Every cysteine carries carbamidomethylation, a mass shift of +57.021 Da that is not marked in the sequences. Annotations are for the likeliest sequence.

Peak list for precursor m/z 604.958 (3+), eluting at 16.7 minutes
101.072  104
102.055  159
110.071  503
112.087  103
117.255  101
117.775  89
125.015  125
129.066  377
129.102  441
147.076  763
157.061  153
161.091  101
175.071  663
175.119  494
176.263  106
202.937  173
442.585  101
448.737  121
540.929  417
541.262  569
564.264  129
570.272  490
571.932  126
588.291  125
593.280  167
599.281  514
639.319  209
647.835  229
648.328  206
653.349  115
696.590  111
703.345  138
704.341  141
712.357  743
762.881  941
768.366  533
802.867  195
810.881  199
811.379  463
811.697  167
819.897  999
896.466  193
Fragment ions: 175.119 (y1), 653.349 (y5), 768.366 (y6), 896.466 (y7), 448.737 (y7++), 647.835 (y11++), 712.357 (y12++), 762.881 (y13++), 819.897 (y14++), 175.071 (b2), 639.319 (y11-NH3++), 703.345 (y12-H2O++), 157.061 (b2-H2O), 810.881 (b15-H2O++), 147.076 (a2), 599.281 (parent-NH3+++), 101.072 (immonium Q), 102.055 (immonium E), 110.071 (immonium H), 112.087 (immonium R-NH3)
Peptide: SSNTEQNGVKDNNHLR
Probability correct: 0.99
Elemental formula: C71H117N27O29
Theoretical neutral mass: 1811.8511 Da
Intensity explained: 62%
Protein's organism: Homo sapiens
Neutral mass: 1811.852 Da
Order not shown by the fragments: Q6-V9, N12-L15

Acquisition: Taxon: Homo sapiens. Sample details: strain: HEK293T; medium: DMEM with 10% fetal calf serum and 2 mM glutamine; method: Q Exactive, HCD, label-free. Proteolytic enzyme: trypsin. Fragmentation by HCD.